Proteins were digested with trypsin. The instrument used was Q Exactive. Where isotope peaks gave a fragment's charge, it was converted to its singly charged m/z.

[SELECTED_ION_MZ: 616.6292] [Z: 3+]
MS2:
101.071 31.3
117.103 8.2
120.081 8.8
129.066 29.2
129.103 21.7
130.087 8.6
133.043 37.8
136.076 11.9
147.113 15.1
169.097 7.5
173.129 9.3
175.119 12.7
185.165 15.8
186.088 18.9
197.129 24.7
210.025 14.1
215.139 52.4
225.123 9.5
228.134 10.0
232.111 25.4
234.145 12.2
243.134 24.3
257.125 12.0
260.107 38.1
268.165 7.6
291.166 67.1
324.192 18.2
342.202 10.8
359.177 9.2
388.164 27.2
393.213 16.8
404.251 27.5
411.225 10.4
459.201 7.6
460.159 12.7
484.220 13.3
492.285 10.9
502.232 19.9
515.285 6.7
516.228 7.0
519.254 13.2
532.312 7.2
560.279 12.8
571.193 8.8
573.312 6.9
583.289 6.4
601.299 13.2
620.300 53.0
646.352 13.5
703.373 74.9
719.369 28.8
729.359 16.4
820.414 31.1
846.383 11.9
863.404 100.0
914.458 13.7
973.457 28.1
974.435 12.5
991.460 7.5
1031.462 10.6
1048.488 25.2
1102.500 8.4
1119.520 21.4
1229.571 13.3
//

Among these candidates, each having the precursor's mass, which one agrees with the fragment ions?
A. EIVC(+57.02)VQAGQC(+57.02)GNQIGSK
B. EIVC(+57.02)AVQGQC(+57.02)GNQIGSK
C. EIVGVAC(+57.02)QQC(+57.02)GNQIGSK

A
Looking at matched b and y ions, we get 16 for A, 13 for B and 13 for C.

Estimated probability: 0.99
Fragment matches: 147.113 [y1]; 234.145 [y2]; 291.166 [y3]; 404.251 [y4]; 532.312 [y5]; 646.352 [y6]; 703.373 [y7]; 863.404 [y8]; 991.460 [y9]; 1048.488 [y10]; 1119.520 [y11]; 243.134 [b2]; 342.202 [b3]; 502.232 [b4]; 601.299 [b5]; 729.359 [b6]; 129.103 [y1-H2O]; 130.087 [y1-NH3]; 515.285 [y5-NH3]; 846.383 [y8-NH3]; 973.457 [y9-H2O]; 974.435 [y9-NH3]; 1031.462 [y10-NH3]; 516.228 [y10-NH3++]; 1102.500 [y11-NH3]; 1229.571 [y12-H2O]; 225.123 [b2-H2O]; 324.192 [b3-H2O]; 484.220 [b4-H2O]; 583.289 [b5-H2O]; 215.139 [a2]; 129.066 [internal AG]; 186.088 [internal GQ]; 228.134 [internal VQ]; 232.111 [internal VC(+57.02)-CO]; 257.125 [internal QAG]; 260.107 [internal VC(+57.02)]; 359.177 [internal VC(+57.02)V]; 388.164 [internal C(+57.02)VQ]; 459.201 [internal C(+57.02)VQA]; 460.159 [internal QC(+57.02)GN]; 101.071 [immonium Q]; 133.043 [immonium C(cam)]